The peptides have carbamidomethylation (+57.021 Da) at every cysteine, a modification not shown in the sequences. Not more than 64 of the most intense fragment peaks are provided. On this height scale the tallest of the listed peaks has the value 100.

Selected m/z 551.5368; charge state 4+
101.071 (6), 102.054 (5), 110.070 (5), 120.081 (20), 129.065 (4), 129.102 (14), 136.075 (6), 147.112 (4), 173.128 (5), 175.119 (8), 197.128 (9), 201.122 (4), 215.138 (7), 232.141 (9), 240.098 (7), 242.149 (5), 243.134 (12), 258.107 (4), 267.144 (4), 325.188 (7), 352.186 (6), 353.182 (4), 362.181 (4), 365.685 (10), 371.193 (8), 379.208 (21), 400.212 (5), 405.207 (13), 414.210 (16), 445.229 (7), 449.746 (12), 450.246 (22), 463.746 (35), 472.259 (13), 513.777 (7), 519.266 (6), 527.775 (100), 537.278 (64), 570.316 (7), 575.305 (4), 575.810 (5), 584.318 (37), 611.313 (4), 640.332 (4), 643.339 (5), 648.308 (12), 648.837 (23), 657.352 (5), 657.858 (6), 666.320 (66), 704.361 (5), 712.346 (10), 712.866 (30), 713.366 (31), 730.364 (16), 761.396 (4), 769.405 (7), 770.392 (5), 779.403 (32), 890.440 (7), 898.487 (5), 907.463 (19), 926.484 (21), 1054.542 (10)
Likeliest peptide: HRTTFSPVQLEQLESAFGR 99%
Calculated monoisotopic mass: 2202.1182 Da
Backbone bonds with an ion: 13 of 18
Observed mass: 2202.118 Da
Stretches of unproven order: H1-S6
Peak assignments:
* 527.775 = b_9++
* 666.320 = y_6
* 537.278 = y_5
* 584.318 = b_10++
* 463.746 = b_8++
* 779.403 = y_7
* 713.366 = b_12++ 13C
* 712.866 = b_12++
* 648.837 = b_11++
* 450.246 = y_4
* 926.484 = b_8
* 379.208 = y_3
* 120.081 = F immonium
* 907.463 = y_8
* 730.364 = b_6
* 414.210 = b_7++
* 405.207 = b_7-H2O++
* 648.308 = y_6-H2O
* 243.134 = int LE
* 365.685 = b_6++
* 712.346 = b_6-H2O
* 1054.542 = b_9
* 232.141 = y_2
* 197.128 = int PV
* 175.119 = y_1
* 371.193 = int QLE
* 325.188 = int PVQ
* 240.098 = int EQ-H2O
* 890.440 = y_8-NH3
* 215.138 = int LE-CO
* 445.229 = y_8-H2O++
* 769.405 = b_13++
* 101.071 = Q immonium
* 352.186 = b_9+++
* 519.266 = y_5-H2O
* 102.054 = E immonium
* 704.361 = b_12-NH3++
* 242.149 = int QL
* 110.070 = H immonium
* 898.487 = a_8
* 353.182 = int QLE-H2O
* 258.107 = int EQ
* 761.396 = y_7-H2O
* 362.181 = y_3-NH3

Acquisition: Conditions of this sample: run type: standard. Fragmentation = HCD. The sample consists of synthetic peptides.